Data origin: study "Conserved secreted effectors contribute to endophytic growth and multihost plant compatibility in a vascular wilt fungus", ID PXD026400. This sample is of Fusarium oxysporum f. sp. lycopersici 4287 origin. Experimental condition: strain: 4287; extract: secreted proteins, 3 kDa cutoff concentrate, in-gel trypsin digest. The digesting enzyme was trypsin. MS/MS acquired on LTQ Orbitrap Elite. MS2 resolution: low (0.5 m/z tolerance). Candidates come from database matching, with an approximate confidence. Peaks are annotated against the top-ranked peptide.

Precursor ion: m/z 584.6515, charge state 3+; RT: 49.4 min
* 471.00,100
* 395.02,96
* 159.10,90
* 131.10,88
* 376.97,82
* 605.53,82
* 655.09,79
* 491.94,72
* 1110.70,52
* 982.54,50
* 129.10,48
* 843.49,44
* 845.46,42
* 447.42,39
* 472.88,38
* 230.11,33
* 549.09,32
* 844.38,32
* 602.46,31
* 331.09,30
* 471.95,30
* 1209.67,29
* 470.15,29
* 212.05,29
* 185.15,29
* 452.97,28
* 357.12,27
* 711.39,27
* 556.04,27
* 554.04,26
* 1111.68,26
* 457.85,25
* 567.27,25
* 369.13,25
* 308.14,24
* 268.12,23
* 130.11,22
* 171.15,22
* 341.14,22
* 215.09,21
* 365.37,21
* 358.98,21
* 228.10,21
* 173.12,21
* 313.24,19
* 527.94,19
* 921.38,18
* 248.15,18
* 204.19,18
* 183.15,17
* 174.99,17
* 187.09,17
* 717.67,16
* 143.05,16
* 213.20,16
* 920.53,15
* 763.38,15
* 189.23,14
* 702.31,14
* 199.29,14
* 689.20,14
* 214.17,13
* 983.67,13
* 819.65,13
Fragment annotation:
602.46	y5
845.46	y7
982.54	y8
491.94	y8++
1110.70	y10
1209.67	y11
605.53	y11++
655.09	y12++
711.39	y13++
159.10	b2
230.11	b3
331.09	b4
212.05	b3-H2O
376.97	b9-H2O++
131.10	a2
556.04	y10++ or y16+++
983.67	y8 isotope
1111.68	y10 isotope
Top candidate: SAATIVVGAHQDSINLR
Chance of being right: 0.99
PTMs: none; Elemental formula: C74H126N24O25; Calculated monoisotopic mass: 1750.9326 Da; Bond coverage: 9 of 16; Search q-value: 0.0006; Species: Fusarium oxysporum; Neutral mass: 1750.933 Da